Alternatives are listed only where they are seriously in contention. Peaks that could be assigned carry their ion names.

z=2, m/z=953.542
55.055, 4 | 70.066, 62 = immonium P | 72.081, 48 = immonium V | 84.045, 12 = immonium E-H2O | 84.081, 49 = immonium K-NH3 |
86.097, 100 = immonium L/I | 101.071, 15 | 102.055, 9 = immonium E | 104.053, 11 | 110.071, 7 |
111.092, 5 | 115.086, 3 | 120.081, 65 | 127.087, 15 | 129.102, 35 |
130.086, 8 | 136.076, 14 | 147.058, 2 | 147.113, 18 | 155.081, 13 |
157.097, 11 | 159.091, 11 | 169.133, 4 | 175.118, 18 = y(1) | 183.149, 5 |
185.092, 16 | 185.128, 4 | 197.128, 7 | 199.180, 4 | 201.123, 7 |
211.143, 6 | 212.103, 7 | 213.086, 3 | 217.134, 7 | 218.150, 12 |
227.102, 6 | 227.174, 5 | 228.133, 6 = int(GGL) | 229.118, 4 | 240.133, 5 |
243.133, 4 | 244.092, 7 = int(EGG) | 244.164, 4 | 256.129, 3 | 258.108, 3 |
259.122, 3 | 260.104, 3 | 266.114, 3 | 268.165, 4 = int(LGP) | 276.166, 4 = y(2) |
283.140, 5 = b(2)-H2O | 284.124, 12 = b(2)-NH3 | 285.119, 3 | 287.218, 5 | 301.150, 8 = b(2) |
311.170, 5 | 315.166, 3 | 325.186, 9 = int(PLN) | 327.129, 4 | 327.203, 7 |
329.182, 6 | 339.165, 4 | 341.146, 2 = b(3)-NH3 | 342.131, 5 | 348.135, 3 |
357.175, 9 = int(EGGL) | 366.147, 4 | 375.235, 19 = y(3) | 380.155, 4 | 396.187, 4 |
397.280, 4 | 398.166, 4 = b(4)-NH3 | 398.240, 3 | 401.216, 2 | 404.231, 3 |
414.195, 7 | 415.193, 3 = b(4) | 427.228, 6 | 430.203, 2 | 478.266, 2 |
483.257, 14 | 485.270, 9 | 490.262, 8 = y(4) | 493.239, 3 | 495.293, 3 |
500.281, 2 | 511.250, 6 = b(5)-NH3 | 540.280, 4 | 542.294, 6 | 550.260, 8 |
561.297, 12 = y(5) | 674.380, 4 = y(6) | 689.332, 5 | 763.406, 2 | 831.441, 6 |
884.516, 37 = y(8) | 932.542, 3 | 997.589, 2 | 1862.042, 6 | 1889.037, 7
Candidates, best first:
* [+43.0058]-KEGGLGPLNIPLLADVTR | very low
* K[+43.0058]EGGLGPLNIPLLADVTR | very low
Observed mass: 1905.069 Da

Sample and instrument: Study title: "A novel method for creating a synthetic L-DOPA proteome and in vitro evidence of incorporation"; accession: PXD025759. Organism(s): Homo sapiens. Sample details: strain: SH-SY5Y; material: cell lysate tryptic digest (pooled, untreated cells); treatment: none (unconverted control digest); dose: none. Proteolysis was carried out with trypsin. The mass spectrometer used for acquisition was Q Exactive.